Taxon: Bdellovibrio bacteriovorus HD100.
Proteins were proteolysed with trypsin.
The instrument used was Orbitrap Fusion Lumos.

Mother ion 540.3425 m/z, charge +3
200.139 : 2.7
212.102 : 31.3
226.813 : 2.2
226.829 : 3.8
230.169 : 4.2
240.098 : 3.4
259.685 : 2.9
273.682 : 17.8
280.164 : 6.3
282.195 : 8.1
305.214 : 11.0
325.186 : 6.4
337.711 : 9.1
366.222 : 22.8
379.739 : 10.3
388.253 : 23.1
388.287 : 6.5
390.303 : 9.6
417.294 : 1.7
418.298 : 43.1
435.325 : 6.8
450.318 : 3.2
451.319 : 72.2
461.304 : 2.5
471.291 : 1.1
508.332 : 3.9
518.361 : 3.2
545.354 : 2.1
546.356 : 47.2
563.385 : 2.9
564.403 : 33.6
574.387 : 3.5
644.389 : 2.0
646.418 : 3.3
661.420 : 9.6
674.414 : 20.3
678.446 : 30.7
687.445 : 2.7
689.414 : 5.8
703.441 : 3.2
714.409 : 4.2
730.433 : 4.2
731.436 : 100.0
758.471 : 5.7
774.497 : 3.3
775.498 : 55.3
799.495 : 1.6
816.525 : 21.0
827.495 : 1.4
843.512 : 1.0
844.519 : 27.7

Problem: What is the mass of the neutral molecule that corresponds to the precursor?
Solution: Mass (neutral) 1618.006 Da, computed as (m/z − 1.00728) × 3.

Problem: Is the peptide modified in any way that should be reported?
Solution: Yes, modified as follows: a TMTpro tag on the N-terminus and a TMTpro tag on K9.

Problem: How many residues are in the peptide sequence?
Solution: 9 residues.

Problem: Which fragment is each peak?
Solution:
  212.102 int(PN)
  305.214 whole tag
  325.186 int(LPN)
  379.739 y4-17^2
  388.253 y4^2
  390.303 a1
  418.298 b1
  451.319 y1
  518.361 a2
  546.356 b2
  564.403 y2
  646.418 a3
  661.420 y3-17
  674.414 b3
  678.446 y3
  703.441 a4
  714.409 b4-17
  731.436 b4
  758.471 y4-17
  775.498 y4
  816.525 a5
  827.495 b5-17
  844.519 b5

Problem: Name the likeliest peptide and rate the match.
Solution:
1) [TMTpro]-LQQGLPNIK[TMTpro] | 99%

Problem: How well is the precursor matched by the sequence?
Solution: From the calculated m/z, 540.3427, an error of -0.4 ppm follows.

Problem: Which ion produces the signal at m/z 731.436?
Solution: The peak at m/z 731.436 is b4: the first 4 residues (LQQG), charge 1+.